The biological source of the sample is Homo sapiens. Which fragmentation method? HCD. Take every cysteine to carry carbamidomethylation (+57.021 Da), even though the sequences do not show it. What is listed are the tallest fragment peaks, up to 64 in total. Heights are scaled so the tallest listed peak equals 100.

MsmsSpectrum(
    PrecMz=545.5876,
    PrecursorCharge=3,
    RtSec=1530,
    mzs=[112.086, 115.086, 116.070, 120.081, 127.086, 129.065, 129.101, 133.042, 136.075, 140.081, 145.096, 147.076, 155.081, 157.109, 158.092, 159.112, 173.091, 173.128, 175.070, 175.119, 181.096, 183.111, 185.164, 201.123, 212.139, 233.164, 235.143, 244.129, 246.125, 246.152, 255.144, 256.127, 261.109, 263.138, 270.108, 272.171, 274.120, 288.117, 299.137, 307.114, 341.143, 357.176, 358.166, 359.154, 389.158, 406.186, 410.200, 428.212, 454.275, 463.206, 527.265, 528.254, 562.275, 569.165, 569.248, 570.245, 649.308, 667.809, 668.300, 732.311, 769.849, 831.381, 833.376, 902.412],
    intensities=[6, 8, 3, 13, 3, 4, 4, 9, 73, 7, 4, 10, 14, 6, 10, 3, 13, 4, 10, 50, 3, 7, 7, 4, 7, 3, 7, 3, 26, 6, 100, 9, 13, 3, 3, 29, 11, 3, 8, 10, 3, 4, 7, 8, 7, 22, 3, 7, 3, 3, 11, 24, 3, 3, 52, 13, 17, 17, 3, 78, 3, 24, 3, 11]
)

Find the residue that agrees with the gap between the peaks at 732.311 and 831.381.
With a residue mass of 99.068, valine (V) matches the gap of 99.070.

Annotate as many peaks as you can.
175.119 (y1 +R) | 246.152 (y2 +A) | 406.186 (y3 +C) | 569.248 (y4 +Y) | 732.311 (y5 +Y) | 831.381 (y6 +V) | 902.412 (y7 +A) | 175.070 (b2 +SS) | 157.109 (y1-18) | 158.092 (y1-17) | 389.158 (y3-17) | 256.127 (b3-18) | 357.176 (b4-18) | 428.212 (b5-18) | 147.076 (a2) | 145.096 (internal TA-28) | 155.081 (internal TA-18) | 173.091 (internal TA) | 173.128 (internal VT-28) | 183.111 (internal VT-18) | 201.123 (internal VT) | 235.143 (internal VY-28) | 244.129 (internal TAA) | 263.138 (internal VY) | 270.108 (internal ADT-18) | 288.117 (internal ADT) | 359.154 (internal TAAD) | 112.086 (Imm-R-17) | 133.042 (Imm-C(cam)) | 136.075 (Imm-Y)

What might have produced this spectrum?
  SSVTAADTAVYYCAR: very strong, 99%

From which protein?
Immunoglobulin heavy variable 4-4 (IGHV4-4, A0A075B6R2), residues 103 to 117; the same sequence is also encoded elsewhere (other genes: 8).

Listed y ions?
y1, y2, y3, y4, y5, y6 and y7.

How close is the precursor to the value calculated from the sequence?
We calculate m/z 545.5875, so the error is +0.2 ppm.

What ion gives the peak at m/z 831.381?
The peak at m/z 831.381 is y6: the last 6 residues (VYYCAR), charge 1+.